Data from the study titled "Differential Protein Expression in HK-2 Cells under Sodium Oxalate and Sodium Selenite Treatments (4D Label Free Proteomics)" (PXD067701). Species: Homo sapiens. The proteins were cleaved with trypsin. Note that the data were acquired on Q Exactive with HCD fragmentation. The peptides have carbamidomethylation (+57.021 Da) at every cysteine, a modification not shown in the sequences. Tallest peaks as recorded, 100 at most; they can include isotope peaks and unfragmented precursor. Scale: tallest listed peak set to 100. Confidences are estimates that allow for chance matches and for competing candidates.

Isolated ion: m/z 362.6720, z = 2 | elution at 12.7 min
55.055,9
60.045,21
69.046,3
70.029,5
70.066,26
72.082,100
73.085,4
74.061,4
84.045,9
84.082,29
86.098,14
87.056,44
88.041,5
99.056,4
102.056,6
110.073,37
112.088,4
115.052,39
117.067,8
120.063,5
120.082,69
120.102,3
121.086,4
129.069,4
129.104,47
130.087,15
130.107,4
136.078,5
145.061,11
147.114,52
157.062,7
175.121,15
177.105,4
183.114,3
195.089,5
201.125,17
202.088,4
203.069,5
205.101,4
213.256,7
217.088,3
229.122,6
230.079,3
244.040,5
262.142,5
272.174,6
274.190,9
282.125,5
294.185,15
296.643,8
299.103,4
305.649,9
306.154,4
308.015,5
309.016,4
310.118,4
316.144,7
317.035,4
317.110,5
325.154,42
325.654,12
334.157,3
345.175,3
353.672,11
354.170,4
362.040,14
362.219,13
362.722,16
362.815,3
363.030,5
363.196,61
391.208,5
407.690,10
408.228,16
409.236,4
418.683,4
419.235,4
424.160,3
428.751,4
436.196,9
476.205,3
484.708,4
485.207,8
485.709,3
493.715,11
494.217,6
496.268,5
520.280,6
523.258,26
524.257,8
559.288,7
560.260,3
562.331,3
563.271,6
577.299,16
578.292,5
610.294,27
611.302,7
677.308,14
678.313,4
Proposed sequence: GGSDNFK (prob. 99%)
Formula: C30H45N9O12
Calculated monoisotopic mass: 723.3188 Da
Precursor mass error: +14.7 ppm
Share of listed intensity explained: 45%
Bonds covered: 6 of 6
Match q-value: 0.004
Protein match: Prostaglandin E synthase 3 (PTGES3, Q15185)
Stretches of unproven order: none
Annotation: 147.11 (y1); 294.19 (y2); 408.23 (y3); 523.26 (y4); 610.29 (y5); 305.65 (y5++); 334.16 (y6++); 115.05 (b2); 202.09 (b3); 317.11 (b4); 129.10 (y1-H2O); 130.09 (y1-NH3); 391.21 (y3-NH3); 296.64 (y5-H2O++); 325.15 (y6-H2O++); 299.10 (b4-H2O); 87.06 (a2); 353.67 (precursor-H2O++); 60.05 (immonium S); 84.08 (immonium K-NH3); 88.04 (immonium D); 120.08 (immonium F); 121.09 (immonium F M+1); 130.11 (y1-H2O M+1); 306.15 (y5++ M+1); 325.65 (y6-H2O++ M+1); 354.17 (precursor-H2O++ M+1); 524.26 (y4 M+1); 611.30 (y5 M+1)